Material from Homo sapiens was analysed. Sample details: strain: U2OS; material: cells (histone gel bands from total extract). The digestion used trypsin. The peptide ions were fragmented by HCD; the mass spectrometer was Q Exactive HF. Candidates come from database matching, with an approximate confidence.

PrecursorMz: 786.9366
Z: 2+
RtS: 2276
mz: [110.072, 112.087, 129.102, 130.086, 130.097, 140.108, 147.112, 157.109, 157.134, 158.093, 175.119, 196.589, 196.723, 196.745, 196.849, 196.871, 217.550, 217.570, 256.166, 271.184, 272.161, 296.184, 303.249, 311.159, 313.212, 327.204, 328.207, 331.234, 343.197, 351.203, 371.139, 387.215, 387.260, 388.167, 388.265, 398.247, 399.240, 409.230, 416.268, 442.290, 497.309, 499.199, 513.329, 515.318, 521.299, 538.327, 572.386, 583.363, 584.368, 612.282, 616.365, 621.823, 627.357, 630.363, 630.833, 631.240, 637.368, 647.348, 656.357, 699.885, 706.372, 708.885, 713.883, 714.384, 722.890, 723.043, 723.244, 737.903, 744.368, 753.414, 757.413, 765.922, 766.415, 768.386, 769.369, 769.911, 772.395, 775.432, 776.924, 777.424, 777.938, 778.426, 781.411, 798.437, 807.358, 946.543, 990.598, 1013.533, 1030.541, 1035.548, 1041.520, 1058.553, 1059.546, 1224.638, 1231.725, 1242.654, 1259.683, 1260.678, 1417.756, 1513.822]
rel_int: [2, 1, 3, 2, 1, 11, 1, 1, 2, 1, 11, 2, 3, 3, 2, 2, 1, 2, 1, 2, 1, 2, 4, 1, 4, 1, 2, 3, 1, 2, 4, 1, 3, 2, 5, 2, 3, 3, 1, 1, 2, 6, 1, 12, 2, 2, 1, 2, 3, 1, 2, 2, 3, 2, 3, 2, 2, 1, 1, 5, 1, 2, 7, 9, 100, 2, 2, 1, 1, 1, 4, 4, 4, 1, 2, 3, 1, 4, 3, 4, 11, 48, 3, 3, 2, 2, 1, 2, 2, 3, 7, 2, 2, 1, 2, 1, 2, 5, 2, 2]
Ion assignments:
147.112 → y1
331.234 → y2
515.318 → y4
775.432 → y6
1035.548 → y8
1260.678 → y10
630.833 → y10^2+
708.885 → y11^2+
313.212 → b2
538.327 → b4
798.437 → b6
1058.553 → b8
1242.654 → b10
621.823 → b10^2+
713.883 → b11^2+
129.102 → y1-H2O
130.086 → y1-NH3
497.309 → y4-H2O
757.413 → y6-H2O
699.885 → y11-H2O^2+
296.184 → b2-NH3
521.299 → b4-NH3
781.411 → b6-NH3
1041.520 → b8-NH3
1224.638 → b10-H2O
777.938 → prec-H2O^2+
778.426 → prec-NH3^2+
112.087 → immonium R-NH3
714.384 → b11^2+ M+1
Proposed sequence: RRPQPYPYPSK(prop)K (confidence 90%)
Modified residues: propionylation on K11 | Formula: C73H113N21O18 | Bond coverage: 7 of 11 | Source protein: Thioredoxin-related transmembrane protein 1 (TMX1, Q9H3N1) | Residues: 212-223 | Protein's organism: Homo sapiens